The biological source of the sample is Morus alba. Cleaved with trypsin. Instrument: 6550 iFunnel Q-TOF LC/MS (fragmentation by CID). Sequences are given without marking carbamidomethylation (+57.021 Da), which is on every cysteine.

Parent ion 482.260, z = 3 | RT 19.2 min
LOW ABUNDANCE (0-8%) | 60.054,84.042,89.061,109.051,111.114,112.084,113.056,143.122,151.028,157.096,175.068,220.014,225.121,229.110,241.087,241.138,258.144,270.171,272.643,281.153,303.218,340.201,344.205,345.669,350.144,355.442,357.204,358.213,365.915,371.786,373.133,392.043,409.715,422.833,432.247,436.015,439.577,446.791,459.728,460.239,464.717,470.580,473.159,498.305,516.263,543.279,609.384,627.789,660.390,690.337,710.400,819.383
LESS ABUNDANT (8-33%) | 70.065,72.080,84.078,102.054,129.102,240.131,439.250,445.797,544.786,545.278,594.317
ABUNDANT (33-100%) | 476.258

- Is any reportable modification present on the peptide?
  No, none to report.

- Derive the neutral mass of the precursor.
  1443.758 Da, the result of (m/z minus 1.00728) times 3.

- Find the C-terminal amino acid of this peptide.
  Arginine (R)

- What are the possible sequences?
  EKVGIVEEEEKR - near certain

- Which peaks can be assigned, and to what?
  72.080  imm(V)
102.054  a1
129.102  VG-CO internal
157.096  VG internal
240.131  b2-H2O
258.144  b2
272.643  y4-NH3^2+
281.153  y4^2+
303.218  y2
345.669  y5^2+
459.728  y7^2+
476.258  precursor-H2O^3+
516.263  y8^2+
543.279  y4-H2O
544.786  y9^2+
594.317  y10^2+
690.337  y5
819.383  y6

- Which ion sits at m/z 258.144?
  The signal at m/z 258.144 corresponds to b2, namely the first 2 residues (EK), charge 1+.

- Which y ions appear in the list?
  y2, y4, y5, y6, y7, y8, y9 and y10.